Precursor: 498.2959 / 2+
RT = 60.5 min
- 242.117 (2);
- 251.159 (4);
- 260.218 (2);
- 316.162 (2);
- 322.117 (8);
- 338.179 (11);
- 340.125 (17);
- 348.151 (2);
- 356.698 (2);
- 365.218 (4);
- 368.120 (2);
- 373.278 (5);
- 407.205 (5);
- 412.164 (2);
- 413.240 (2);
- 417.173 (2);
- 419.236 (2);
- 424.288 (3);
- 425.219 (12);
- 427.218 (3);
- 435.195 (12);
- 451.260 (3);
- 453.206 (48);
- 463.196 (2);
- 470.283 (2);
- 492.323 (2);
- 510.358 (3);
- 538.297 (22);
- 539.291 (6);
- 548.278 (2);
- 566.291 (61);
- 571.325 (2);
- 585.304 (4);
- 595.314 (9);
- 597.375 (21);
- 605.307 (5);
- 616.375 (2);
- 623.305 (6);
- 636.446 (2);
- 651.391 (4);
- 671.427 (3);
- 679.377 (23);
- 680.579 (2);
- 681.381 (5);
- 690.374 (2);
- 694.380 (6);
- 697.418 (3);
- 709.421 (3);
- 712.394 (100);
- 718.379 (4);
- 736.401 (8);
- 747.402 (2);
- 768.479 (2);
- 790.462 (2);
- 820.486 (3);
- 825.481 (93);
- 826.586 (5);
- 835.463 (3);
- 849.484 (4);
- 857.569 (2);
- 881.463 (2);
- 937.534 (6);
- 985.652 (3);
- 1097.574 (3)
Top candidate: GLLDSHLIK - 99%
Monoisotopic mass: 994.5811 Da
Precursor error: -3.9 ppm
Share of listed intensity explained: 58%
Bond coverage: 6 of 8
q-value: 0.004
Protein match: 14-3-3 protein sigma (SFN, P31947)
Protein's organism: Homo sapiens
Stretches of unproven order: G1-L2, S5-H6
Marked peaks:
- 242.117 (2) none;
- 251.159 (4) none;
- 260.218 (2) none;
- 316.162 (2) none;
- 322.117 (8) none;
- 338.179 (11) int SHL;
- 340.125 (17) int DSH;
- 348.151 (2) none;
- 356.698 (2) y6++;
- 365.218 (4) none;
- 368.120 (2) none;
- 373.278 (5) y3;
- 407.205 (5) none;
- 412.164 (2) none;
- 413.240 (2) y7++;
- 417.173 (2) none;
- 419.236 (2) none;
- 424.288 (3) none;
- 425.219 (12) none;
- 427.218 (3) none;
- 435.195 (12) none;
- 451.260 (3) int SHLI;
- 453.206 (48) int LDSH;
- 463.196 (2) none;
- 470.283 (2) none;
- 492.323 (2) y4-H2O;
- 510.358 (3) none;
- 538.297 (22) none;
- 539.291 (6) none;
- 548.278 (2) none;
- 566.291 (61) none;
- 571.325 (2) none;
- 585.304 (4) none;
- 595.314 (9) a6;
- 597.375 (21) y5;
- 605.307 (5) b6-H2O;
- 616.375 (2) none;
- 623.305 (6) b6;
- 636.446 (2) none;
- 651.391 (4) none;
- 671.427 (3) none;
- 679.377 (23) none;
- 680.579 (2) none;
- 681.381 (5) none;
- 690.374 (2) none;
- 694.380 (6) y6-H2O;
- 697.418 (3) none;
- 709.421 (3) none;
- 712.394 (100) y6;
- 718.379 (4) b7-H2O;
- 736.401 (8) b7;
- 747.402 (2) none;
- 768.479 (2) none;
- 790.462 (2) none;
- 820.486 (3) none;
- 825.481 (93) y7;
- 826.586 (5) none;
- 835.463 (3) none;
- 849.484 (4) b8;
- 857.569 (2) none;
- 881.463 (2) none;
- 937.534 (6) none;
- 985.652 (3) none;
- 1097.574 (3) none

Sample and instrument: organism=Homo sapiens. Experimental condition: material: esophageal biopsy. Enzyme: trypsin. Note that the instrument was timsTOF Pro 2.